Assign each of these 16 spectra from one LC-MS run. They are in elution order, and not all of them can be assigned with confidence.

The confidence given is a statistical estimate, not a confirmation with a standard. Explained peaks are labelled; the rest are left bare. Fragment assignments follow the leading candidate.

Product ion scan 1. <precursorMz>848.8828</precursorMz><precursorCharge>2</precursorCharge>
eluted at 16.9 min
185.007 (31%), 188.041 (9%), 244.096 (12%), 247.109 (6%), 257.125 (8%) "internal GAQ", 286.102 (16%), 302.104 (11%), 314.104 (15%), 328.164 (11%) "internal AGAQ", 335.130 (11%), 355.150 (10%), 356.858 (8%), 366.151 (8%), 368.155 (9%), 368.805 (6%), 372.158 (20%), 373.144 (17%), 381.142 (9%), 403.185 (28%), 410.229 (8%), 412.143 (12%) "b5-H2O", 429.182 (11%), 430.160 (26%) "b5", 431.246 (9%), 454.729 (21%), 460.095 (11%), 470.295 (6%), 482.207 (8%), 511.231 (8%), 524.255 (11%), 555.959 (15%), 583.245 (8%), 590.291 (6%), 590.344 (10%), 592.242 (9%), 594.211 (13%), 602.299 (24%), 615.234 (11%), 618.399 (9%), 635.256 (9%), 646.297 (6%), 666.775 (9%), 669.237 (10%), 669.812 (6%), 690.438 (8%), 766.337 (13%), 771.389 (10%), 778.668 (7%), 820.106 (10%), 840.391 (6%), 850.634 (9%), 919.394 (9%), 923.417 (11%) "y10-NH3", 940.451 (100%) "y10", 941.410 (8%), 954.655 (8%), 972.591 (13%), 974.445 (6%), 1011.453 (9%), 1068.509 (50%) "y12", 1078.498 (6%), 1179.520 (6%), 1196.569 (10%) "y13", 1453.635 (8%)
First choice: DGEAGAQGAP(+15.99)GPAGP(+15.99)AGER (prob. 0.30); alternatively another sequence or form (prob. 0.70)

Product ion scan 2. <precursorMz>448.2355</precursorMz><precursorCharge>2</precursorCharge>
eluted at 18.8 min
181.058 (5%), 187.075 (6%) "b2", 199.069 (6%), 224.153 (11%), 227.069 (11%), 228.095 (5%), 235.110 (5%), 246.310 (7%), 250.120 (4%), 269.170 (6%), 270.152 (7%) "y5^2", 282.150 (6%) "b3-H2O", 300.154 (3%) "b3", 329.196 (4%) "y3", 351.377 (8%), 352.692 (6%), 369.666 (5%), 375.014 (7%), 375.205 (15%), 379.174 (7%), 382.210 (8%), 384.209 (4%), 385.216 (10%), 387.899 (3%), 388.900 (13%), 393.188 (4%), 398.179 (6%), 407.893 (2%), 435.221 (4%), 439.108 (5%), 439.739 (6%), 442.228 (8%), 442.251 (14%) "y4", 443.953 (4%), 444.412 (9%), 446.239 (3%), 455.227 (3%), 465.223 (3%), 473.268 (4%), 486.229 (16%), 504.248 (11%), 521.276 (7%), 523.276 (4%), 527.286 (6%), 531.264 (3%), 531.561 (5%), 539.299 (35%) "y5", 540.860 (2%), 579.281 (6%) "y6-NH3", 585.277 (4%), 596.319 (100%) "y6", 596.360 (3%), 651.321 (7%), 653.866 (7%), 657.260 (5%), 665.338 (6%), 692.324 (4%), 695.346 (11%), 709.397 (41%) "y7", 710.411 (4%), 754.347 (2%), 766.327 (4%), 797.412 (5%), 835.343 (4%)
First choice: GEIGPP(+15.99)GPR (prob. 0.35); alternatively another sequence or form (prob. 0.65)

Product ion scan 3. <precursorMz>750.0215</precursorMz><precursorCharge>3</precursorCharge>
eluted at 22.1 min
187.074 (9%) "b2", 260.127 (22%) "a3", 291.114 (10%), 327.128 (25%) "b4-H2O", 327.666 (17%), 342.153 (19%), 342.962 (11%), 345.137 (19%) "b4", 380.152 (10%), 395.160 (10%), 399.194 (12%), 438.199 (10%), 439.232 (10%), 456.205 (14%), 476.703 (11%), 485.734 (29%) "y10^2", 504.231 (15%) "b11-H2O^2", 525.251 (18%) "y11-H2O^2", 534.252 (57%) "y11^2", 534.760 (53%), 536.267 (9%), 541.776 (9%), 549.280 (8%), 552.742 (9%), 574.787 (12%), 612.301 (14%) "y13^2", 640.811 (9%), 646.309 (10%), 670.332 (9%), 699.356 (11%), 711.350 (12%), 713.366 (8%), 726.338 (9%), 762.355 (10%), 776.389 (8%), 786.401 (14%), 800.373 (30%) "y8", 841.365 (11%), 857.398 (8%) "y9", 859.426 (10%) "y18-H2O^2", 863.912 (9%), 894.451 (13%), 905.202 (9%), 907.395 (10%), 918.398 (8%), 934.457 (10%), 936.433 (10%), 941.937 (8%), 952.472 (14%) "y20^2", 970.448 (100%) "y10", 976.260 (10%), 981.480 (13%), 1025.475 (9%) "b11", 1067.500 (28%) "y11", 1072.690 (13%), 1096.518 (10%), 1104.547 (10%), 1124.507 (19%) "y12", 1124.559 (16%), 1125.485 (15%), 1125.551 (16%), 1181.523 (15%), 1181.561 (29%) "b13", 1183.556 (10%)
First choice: GETGPAGRP(+15.99)GEVGPP(+15.99)GP(+15.99)P(+15.99)GP(+15.99)AGEK (prob. 0.35); alternatively another sequence or form (prob. 0.65)

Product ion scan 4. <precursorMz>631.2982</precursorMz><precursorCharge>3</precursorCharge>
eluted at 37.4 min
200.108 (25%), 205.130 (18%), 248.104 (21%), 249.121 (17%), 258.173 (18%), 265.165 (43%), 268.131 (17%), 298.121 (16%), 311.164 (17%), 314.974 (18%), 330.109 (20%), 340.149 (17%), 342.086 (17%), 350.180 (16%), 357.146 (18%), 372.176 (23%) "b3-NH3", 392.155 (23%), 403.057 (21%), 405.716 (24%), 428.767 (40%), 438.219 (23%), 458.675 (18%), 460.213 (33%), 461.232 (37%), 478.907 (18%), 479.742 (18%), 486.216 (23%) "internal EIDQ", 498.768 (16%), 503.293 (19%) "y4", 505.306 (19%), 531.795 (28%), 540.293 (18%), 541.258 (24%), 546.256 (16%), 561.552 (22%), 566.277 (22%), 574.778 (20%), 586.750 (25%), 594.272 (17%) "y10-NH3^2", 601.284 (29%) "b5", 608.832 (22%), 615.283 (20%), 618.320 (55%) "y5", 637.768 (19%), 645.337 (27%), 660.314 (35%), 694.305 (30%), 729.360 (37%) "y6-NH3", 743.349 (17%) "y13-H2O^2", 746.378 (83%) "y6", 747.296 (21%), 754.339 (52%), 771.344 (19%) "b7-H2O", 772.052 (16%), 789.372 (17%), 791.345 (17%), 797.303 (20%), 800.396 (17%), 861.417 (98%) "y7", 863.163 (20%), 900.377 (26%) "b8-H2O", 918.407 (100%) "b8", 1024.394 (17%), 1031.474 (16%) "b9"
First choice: TMRPDSTEIDQDTINR (prob. 0.90)
Theoretical neutral mass: 1890.8742 Da; Share of listed intensity explained: 33%; Termini: one end was not made by the enzyme

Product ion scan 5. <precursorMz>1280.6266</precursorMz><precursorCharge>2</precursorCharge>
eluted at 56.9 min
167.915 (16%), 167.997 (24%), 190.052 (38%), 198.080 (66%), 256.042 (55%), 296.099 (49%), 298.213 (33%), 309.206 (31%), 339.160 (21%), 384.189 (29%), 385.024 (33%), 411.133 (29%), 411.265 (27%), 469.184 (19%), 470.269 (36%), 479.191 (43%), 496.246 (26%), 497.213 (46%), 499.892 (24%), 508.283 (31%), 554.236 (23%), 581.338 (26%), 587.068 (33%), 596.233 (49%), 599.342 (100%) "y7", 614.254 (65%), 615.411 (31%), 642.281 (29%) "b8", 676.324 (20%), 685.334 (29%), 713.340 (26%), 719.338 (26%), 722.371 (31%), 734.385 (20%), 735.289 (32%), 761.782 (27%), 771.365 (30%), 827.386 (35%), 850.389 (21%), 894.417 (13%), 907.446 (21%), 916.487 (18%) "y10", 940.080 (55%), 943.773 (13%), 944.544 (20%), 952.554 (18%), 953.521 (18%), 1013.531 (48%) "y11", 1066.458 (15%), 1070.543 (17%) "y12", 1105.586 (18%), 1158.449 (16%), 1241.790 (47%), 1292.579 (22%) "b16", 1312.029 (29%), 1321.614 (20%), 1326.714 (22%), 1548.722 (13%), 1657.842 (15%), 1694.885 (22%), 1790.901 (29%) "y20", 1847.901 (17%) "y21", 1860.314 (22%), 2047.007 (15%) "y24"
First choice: GNDGAVGAAGPP(+15.99)GPTGPTGPP(+15.99)GFPGAVGAK (prob. 0.35); alternatively another sequence or form (prob. 0.65)

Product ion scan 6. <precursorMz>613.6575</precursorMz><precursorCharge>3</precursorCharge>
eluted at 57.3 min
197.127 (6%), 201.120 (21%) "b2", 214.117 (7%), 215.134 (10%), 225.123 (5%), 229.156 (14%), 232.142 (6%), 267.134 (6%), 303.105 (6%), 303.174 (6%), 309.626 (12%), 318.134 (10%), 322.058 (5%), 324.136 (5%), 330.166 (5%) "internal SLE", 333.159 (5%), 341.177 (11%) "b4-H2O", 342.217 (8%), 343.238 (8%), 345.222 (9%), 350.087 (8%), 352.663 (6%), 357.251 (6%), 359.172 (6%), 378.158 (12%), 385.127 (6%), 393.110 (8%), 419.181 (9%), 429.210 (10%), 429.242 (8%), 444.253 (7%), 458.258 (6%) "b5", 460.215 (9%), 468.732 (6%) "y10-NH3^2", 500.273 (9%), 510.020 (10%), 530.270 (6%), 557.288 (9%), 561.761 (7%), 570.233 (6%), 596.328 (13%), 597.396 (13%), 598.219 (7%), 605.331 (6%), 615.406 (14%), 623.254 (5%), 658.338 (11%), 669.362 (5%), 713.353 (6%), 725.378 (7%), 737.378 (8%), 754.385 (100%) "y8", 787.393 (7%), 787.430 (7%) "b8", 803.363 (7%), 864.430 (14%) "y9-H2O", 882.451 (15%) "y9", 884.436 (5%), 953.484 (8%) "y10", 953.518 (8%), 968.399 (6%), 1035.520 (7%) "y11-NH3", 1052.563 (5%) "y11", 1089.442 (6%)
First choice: SISAVSLEVAQPGPSSGPR (prob. 0.90)
Theoretical neutral mass: 1837.9534 Da; Share of listed intensity explained: 34%; Termini: one end was not made by the enzyme

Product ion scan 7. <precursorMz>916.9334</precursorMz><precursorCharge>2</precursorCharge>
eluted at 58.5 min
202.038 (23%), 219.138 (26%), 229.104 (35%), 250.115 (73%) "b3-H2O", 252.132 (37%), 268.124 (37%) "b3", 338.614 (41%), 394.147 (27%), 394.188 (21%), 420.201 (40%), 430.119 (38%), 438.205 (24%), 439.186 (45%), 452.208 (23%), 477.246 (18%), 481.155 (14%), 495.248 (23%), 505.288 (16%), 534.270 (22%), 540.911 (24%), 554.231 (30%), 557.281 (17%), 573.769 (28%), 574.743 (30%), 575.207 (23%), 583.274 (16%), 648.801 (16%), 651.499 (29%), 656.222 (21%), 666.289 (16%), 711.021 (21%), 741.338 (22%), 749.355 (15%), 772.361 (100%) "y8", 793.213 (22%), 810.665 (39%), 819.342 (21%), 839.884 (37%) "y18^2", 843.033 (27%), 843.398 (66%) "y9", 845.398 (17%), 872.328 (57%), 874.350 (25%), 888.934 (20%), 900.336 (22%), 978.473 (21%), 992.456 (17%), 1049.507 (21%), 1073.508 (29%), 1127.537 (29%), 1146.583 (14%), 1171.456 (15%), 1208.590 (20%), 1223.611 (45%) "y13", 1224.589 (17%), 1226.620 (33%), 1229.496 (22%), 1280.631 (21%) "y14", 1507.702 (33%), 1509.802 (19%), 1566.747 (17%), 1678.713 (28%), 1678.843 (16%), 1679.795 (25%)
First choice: GPP(+15.99)GPMGPP(+15.99)GLAGPP(+15.99)GESGR (prob. 0.25); alternatively GPPGPM(+15.99)GPP(+15.99)GLAGPP(+15.99)GESGR (prob. 0.05); alternatively another sequence or form (prob. 0.70)

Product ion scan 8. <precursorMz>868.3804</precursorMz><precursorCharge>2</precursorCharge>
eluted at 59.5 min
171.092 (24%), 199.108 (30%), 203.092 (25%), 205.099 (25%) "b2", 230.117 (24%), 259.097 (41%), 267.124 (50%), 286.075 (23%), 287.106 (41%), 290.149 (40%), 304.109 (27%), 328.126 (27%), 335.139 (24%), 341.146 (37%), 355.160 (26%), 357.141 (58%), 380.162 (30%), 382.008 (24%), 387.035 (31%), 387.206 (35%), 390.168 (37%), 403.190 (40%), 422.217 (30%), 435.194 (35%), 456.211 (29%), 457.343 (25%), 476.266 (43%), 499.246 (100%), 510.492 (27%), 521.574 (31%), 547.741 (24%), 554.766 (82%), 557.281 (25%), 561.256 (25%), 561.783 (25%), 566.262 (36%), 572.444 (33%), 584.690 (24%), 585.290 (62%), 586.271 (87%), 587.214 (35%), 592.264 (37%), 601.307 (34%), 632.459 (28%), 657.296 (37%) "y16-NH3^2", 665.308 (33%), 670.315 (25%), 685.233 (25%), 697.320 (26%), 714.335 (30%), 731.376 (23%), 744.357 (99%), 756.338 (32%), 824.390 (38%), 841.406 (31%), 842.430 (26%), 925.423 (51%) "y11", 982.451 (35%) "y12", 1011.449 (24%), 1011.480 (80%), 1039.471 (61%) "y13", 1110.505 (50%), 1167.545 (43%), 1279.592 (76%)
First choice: FGGGSGFSGGGFGGGGFGGGR (prob. 0.60); alternatively another sequence or form (prob. 0.40)

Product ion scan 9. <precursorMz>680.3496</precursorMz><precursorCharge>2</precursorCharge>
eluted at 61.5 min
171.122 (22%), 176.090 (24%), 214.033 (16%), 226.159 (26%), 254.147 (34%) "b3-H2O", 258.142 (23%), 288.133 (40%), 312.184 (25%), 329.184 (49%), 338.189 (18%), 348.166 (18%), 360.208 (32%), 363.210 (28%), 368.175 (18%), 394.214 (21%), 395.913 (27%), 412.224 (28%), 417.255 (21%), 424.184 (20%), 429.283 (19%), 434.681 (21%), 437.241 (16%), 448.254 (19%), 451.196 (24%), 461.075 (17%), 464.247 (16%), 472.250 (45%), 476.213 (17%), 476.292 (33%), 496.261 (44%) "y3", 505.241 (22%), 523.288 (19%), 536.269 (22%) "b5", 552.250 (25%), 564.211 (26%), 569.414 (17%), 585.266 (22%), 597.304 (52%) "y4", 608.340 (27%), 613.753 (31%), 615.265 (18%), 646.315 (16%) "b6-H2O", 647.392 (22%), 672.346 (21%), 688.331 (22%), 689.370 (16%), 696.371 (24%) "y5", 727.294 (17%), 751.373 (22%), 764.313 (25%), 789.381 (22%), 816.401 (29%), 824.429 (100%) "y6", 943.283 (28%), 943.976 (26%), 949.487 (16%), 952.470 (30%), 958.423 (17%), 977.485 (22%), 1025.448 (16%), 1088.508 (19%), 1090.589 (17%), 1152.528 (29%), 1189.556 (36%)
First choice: GLTYTQVTWYK (prob. 0.45); alternatively another sequence or form (prob. 0.55)

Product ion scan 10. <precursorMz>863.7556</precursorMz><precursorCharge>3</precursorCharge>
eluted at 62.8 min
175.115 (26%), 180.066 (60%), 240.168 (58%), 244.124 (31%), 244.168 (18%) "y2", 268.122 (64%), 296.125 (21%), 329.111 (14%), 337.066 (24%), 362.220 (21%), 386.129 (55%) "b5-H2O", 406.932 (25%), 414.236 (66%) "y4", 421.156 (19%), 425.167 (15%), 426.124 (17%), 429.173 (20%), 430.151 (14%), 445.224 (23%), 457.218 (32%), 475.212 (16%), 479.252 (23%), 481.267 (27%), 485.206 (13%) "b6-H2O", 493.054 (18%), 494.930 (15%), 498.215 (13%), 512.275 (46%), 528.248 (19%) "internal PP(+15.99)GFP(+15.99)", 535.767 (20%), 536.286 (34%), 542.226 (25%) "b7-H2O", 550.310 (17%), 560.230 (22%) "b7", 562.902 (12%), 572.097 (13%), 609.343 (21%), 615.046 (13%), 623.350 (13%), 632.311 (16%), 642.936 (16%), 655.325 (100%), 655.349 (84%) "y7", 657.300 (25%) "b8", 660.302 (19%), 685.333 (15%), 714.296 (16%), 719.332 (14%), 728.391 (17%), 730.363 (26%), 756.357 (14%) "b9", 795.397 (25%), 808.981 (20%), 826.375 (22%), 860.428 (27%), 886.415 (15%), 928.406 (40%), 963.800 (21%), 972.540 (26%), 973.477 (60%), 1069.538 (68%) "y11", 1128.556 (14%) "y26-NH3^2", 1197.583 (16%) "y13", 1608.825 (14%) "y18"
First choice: GSDGSVGPVGPAGPIGSAGPP(+15.99)GFP(+15.99)GAP(+15.99)GPK (prob. 0.35); alternatively another sequence or form (prob. 0.65)

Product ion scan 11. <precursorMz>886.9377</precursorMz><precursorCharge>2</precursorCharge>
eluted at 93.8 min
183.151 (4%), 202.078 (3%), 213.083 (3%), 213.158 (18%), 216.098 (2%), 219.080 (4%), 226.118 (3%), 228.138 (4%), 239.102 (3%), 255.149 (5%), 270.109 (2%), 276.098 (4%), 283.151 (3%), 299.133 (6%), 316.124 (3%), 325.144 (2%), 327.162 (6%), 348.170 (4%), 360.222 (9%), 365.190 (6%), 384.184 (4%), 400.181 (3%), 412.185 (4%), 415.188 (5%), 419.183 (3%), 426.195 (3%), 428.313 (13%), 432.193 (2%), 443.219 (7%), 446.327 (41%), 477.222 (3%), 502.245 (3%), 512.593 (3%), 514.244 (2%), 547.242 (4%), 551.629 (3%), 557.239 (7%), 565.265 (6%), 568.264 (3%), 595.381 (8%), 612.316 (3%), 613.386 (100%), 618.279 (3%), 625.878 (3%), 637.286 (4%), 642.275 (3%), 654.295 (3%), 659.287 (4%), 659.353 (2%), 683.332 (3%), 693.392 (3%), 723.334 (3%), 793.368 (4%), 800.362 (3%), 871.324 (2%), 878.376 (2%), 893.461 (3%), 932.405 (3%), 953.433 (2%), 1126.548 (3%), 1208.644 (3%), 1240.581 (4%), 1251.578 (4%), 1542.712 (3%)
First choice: unidentified

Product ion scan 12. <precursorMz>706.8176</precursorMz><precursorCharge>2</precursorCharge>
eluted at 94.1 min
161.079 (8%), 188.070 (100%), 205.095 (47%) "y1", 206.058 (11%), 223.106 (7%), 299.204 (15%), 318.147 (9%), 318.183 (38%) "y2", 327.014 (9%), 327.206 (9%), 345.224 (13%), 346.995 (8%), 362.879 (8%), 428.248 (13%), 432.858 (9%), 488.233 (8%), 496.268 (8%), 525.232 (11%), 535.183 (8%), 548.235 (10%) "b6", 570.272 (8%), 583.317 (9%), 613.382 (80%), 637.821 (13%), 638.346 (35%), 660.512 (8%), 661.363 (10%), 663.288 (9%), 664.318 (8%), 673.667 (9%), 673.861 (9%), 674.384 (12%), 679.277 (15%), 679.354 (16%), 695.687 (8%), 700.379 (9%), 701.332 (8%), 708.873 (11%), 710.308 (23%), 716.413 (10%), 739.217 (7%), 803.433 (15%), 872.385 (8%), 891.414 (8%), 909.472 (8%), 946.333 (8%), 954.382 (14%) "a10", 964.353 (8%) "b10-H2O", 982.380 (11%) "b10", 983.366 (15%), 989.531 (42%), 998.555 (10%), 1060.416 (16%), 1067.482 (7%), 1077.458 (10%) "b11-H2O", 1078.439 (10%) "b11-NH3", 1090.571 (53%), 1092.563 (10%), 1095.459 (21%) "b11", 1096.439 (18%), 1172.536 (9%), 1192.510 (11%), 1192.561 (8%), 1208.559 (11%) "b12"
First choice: SSTTNGFDDGIIW (prob. 0.75); alternatively another sequence or form (prob. 0.25)

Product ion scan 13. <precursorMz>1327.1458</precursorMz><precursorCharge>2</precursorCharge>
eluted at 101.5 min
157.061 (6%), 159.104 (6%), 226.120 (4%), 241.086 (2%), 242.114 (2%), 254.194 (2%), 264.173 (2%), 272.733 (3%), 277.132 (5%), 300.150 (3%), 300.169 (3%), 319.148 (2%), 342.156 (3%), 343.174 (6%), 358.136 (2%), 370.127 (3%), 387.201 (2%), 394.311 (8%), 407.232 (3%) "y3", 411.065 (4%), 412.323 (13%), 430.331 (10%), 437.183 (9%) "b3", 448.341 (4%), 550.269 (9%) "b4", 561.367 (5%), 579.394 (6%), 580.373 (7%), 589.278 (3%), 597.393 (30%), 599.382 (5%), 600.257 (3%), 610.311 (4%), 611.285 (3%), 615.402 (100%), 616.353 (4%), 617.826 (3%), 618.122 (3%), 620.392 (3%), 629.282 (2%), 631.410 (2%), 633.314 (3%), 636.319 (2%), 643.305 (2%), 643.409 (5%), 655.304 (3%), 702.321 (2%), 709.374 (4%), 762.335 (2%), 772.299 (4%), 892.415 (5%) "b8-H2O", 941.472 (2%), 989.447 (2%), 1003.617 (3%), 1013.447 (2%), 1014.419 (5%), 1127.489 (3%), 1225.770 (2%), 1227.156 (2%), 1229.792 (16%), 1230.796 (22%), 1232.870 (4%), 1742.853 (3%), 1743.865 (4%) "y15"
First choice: SYWLSTTAPLPMMPVAEEEIKPY (prob. 0.45); alternatively another sequence or form (prob. 0.55)

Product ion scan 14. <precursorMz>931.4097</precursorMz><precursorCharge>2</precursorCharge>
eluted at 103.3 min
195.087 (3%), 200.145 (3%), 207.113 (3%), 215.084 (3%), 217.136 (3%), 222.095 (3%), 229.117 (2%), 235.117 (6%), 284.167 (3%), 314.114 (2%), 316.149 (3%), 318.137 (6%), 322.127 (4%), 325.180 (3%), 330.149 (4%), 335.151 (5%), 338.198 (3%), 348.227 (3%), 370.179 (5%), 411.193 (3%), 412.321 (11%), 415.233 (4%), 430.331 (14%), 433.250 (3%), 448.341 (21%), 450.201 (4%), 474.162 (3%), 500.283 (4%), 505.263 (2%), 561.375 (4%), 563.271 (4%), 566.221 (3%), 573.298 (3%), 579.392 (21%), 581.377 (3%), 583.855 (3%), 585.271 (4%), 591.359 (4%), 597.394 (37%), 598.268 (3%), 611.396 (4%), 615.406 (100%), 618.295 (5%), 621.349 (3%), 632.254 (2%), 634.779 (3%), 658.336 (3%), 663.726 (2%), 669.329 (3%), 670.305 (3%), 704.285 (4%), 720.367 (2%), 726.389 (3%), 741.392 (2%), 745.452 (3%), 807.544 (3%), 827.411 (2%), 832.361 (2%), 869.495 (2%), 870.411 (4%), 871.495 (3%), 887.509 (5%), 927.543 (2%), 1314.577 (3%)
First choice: no reliable match

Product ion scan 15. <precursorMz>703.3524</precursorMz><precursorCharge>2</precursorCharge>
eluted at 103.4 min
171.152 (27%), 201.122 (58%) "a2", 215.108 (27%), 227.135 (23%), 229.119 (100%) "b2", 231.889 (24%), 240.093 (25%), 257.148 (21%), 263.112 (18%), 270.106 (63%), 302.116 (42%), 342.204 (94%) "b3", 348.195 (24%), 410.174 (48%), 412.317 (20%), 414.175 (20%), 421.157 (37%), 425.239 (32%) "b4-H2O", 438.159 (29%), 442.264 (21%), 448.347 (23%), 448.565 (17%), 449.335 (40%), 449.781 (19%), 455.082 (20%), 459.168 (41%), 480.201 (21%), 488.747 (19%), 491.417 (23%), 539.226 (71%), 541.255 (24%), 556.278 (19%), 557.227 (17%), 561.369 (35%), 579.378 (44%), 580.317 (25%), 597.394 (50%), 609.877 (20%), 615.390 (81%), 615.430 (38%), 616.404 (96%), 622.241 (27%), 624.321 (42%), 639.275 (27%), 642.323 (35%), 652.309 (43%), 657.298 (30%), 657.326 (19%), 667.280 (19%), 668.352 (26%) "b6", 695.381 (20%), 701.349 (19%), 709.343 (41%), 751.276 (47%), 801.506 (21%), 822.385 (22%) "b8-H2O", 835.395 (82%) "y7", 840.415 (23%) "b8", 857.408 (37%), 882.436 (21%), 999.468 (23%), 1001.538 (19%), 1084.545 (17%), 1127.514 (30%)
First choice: DLLTQPGDWTLF (prob. 0.60); alternatively another sequence or form (prob. 0.40)

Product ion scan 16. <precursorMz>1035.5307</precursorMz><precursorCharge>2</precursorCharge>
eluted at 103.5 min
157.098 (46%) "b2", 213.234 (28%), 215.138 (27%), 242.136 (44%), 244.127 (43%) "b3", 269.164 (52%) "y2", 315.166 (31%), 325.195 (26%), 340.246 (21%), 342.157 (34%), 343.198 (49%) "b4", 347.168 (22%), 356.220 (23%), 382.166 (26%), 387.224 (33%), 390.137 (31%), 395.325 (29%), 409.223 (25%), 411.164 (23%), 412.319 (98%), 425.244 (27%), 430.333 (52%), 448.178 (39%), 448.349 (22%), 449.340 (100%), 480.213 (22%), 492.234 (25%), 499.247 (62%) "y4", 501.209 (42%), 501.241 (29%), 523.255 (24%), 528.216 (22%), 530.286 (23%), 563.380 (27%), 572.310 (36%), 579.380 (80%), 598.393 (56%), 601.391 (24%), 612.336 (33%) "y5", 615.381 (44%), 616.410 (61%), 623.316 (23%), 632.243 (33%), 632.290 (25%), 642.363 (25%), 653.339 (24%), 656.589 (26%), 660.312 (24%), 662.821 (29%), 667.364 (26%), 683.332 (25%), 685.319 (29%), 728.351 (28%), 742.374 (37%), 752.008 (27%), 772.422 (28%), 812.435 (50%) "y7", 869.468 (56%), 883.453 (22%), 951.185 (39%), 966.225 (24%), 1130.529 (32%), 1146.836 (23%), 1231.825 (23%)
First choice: VGSVQELSELSETVLETLH (prob. 0.45); alternatively another sequence or form (prob. 0.55)

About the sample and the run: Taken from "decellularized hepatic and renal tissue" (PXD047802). The sample was prepared from Mus musculus. The digest was prepared with trypsin. The measurements were made on impact II.